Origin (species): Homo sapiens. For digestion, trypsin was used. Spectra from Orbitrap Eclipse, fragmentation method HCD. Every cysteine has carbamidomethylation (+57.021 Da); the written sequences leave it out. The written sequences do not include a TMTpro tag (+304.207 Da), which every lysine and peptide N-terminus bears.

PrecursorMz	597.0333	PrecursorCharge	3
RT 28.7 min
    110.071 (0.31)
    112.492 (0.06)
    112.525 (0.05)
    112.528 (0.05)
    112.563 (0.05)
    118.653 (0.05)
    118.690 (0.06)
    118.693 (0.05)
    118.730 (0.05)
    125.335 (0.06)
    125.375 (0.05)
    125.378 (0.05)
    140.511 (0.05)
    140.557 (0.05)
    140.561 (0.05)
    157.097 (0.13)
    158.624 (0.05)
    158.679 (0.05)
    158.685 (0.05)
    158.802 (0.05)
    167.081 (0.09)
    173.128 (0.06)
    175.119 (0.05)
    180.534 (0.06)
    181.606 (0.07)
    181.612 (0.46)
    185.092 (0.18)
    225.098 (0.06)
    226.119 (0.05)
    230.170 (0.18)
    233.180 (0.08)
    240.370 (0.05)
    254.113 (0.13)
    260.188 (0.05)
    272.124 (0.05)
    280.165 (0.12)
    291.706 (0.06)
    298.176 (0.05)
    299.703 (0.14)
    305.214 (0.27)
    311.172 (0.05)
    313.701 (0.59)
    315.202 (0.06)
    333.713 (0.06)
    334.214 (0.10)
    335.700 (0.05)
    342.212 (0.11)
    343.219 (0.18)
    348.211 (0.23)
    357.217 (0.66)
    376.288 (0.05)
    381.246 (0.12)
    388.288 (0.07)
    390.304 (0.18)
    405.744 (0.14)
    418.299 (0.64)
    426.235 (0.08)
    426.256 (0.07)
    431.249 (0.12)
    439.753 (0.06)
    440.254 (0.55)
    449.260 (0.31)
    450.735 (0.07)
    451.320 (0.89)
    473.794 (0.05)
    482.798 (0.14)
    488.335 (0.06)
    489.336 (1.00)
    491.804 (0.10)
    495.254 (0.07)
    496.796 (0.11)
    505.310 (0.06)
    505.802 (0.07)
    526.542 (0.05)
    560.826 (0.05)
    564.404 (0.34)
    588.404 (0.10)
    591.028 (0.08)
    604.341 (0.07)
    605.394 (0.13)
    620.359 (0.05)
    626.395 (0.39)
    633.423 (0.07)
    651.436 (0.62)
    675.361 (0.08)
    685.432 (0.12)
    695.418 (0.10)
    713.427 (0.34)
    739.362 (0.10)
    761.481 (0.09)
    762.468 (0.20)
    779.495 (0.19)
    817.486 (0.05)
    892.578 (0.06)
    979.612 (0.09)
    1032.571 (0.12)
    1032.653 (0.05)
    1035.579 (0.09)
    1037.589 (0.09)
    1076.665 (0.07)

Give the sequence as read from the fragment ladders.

Charge 3+ and m/z 597.0333 put the neutral mass of the precursor at 1788.078 Da.

The y series goes from the C-terminus, and its starting value is water plus a proton (19.018):
y1 451.320: +432.302 = K(+304.21)
y2 564.404: +113.084 = L/I
y3 651.436: +87.032 = S
y4 779.495: +128.059 = Q
y5 892.578: +113.083 = L/I
y6 979.612: +87.034 = S
y7 1076.665: +97.053 = P
Going from the last y ion to the whole peptide (MH+): 712.42 = a gap that this step does not resolve

b ladder as read from the N-terminus, with a proton (1.007) as the base:
b1 418.299: +417.292 = L/I with the terminal +304.21
b2 489.336: +71.037 = A
b3 626.395: +137.059 = H
b4 713.427: +87.032 = S

IAHSPSLQSLK is the matched peptide, and its calculated mass is 1788.075 Da. Telling L from I takes more than these masses.

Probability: 99%
Explained peaks: Imm-H (110.071); internal SP-CO (157.097); internal SP-H2O (167.081); internal SP (185.092); internal HS (225.098); internal SPS-H2O (254.113); internal SPS (272.124); internal PSL-H2O (280.165); internal PSL (298.176); whole tag (305.214); b3(2+) (313.701); b4-H2O(2+) (348.211); b4(2+) (357.217); y4-H2O(2+) (381.246); a1 (390.304); b5(2+) (405.744); b1 (418.299); internal PSLQ (426.235); b6-H2O(2+) (440.254); b6(2+) (449.260); y1 (451.320); b2 (489.336); b7-H2O(2+) (496.796); b7(2+) (505.802); b8-H2O(2+) (560.826); y2 (564.404); precursor-H2O(3+) (591.028); b9-H2O(2+) (604.341); b3 (626.395); y3-H2O (633.423); y3 (651.436); a4 (685.432); b4-H2O (695.418); b4 (713.427); y4-H2O (761.481); y4-NH3 (762.468); y4 (779.495); y5 (892.578); y6 (979.612); y7 (1076.665)